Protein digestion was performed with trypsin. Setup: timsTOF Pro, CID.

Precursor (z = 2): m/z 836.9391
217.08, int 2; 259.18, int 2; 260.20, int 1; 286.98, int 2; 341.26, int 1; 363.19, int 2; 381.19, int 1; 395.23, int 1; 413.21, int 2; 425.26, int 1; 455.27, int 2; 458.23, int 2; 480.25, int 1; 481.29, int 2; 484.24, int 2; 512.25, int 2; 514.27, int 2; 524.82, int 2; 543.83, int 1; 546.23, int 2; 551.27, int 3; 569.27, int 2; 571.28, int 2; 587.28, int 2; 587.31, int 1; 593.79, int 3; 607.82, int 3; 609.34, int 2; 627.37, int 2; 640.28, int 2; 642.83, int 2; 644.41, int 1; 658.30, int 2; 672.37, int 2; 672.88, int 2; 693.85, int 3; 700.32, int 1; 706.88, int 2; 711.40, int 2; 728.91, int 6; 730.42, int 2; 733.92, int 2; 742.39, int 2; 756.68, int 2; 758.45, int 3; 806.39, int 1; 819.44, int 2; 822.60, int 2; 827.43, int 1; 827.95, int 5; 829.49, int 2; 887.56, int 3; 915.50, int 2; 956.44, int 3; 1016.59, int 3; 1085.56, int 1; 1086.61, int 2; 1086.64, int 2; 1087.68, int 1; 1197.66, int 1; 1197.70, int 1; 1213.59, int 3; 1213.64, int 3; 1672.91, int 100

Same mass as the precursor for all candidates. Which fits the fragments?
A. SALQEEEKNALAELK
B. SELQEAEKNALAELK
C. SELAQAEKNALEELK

Candidate B: SELQEAEKNALAELK.

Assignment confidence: very high
Identified fragments:
ion	m/z
y(2)	260.20
y(7)	758.45
y(10)	1086.61
y(12)++	672.37
y(13)++	728.91
b(2)	217.08
b(4)	458.23
b(5)	587.28
b(6)	658.30
b(11)	1213.59
b(12)++	642.83
y(6)-NH3	627.37
y(11)-H2O	1197.66
b(5)-H2O	569.27
p-H2O++	827.95